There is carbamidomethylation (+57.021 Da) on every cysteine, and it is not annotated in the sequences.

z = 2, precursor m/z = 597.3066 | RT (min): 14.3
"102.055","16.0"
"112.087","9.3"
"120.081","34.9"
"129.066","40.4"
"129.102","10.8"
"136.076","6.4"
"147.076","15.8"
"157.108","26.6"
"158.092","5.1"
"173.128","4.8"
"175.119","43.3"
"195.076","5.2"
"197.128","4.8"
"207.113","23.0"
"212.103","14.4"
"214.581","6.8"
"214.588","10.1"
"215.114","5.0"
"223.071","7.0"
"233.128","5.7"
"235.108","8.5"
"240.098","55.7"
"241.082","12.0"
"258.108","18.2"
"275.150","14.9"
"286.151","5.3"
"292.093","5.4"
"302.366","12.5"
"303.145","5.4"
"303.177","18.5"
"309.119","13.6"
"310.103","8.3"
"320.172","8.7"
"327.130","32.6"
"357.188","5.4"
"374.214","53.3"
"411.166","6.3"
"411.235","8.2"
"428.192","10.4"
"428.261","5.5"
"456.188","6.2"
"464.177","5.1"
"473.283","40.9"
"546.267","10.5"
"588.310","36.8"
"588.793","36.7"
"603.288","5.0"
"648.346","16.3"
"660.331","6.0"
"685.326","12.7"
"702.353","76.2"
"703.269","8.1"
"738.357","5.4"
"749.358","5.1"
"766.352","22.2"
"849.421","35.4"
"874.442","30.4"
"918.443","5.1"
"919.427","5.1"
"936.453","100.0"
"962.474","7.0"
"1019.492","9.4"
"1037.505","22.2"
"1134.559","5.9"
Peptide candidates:
* RYPEGYPVGR (99%)
Theoretical neutral mass: 1192.5989 Da | Error: -0.2 ppm | Bond coverage: 7 of 9 | Protein match: Cell shape-determining protein MreC (mreC, A0A0C9NKP6) | Residues: 237-246 | Protein's organism: Legionella pneumophila | Precursor neutral mass: 1192.599 Da | Order not fixed by the main ion series: P3-E4, P7-V8
Matched peaks: 175.12 y1, 428.26 y4, 648.35 y6, 874.44 y8, 1037.51 y9, 320.17 b2, 546.27 b4, 603.29 b5, 766.35 b6, 962.47 b8, 1019.49 b9, 157.11 y1-H2O, 158.09 y1-NH3, 215.11 y2-NH3, 411.24 y4-NH3, 303.15 b2-NH3, 738.36 a6, 588.79 prec-NH3 2+, 102.06 imm(E), 112.09 imm(R-NH3), 136.08 imm(Y)
Likely co-fragmented peptide: EQSFNDVAQR (2+, m/z 597.28): 258.11 b2, 303.18 y2, 374.21 y3, 473.28 y4, 588.31 y5, 702.35 y6, 849.42 y7, 936.45 y8

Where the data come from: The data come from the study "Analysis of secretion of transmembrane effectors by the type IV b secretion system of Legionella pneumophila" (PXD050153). Derived from Legionella pneumophila. Proteins were proteolysed with trypsin. The measurements used Q Exactive as the mass spectrometer and HCD for fragmentation.